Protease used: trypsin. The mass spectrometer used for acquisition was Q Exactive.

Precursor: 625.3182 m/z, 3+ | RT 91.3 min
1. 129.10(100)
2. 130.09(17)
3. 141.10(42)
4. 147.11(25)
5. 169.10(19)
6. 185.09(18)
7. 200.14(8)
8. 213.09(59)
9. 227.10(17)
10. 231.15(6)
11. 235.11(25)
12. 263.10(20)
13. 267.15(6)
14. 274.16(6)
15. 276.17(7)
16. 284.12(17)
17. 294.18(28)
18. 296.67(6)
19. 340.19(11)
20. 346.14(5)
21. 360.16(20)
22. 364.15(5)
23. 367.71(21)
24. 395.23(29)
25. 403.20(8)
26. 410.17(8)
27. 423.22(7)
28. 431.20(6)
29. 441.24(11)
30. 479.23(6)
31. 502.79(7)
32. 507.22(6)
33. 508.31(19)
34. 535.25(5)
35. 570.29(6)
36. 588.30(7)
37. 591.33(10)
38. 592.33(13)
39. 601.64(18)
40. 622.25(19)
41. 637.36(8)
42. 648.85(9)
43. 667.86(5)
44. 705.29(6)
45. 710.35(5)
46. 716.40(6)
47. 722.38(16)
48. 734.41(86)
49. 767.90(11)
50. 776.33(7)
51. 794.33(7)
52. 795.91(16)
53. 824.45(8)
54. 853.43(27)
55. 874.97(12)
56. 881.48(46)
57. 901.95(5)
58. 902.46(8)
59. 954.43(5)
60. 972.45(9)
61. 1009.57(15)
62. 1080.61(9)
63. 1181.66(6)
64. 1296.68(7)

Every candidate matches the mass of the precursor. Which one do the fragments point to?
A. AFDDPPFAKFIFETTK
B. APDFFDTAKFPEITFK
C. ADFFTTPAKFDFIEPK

The answer is B. The counts of b and y ions that match are 2 for A, 23 for B and 2 for C.

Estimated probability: 99%
Matched peaks: y1-H2O at 129.10, y1-NH3 at 130.09, a2 at 141.10, y1 at 147.11, b2 at 169.10, internal-PD-CO at 185.09, internal-AK at 200.14, internal-PD at 213.09, internal-PE at 227.10, internal-DF-CO at 235.11, internal-DF at 263.10, y2-H2O at 276.17, b3 at 284.12, y2 at 294.18, internal-PEI at 340.19, internal-FDT-H2O at 346.14, internal-PDF at 360.16, internal-FDT at 364.15, y6^2 at 367.71, y3 at 395.23, a4 at 403.20, internal-DFF at 410.17, b4 at 431.20, y7^2 at 441.24, internal-PDFF at 507.22, y4 at 508.31, internal-PEITF at 588.30, y10^2 at 591.33, y15^3 at 601.64, internal-PDFFD at 622.25, y5 at 637.36, y11^2 at 648.85, y6-H2O at 716.40, y12^2 at 722.38, y6 at 734.41, b7-H2O at 776.33, b7 at 794.33, y13^2 at 795.91, y14^2 at 853.43, y7 at 881.48, y15^2 at 901.95, y15^2 M+1 at 902.46, y8 at 1009.57, y9 at 1080.61, y10 at 1181.66, y11 at 1296.68